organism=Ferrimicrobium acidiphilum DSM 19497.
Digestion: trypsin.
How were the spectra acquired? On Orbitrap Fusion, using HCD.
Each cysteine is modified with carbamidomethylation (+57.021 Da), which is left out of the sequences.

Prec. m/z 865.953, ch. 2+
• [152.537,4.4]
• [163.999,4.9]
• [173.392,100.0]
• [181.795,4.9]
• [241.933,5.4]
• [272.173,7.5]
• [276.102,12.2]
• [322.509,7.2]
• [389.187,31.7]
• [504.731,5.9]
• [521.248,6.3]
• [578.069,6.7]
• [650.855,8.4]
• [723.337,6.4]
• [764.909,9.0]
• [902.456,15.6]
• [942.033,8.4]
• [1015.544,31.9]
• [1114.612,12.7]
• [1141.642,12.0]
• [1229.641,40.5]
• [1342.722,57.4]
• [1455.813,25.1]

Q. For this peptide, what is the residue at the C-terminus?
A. Arginine, R.

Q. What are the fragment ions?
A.
272.17  y2 +PR
902.46  y8
1015.54  y9 +I
1114.61  y10 +V
1229.64  y11 +D
1342.72  y12 +I
1455.81  y13 +I
276.10  b2 +M[+15.9949]Q
389.19  b3 +I

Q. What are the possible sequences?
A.
1) M[+15.9949]QIIDVIEQ[+0.9840]TISAPR (0.90)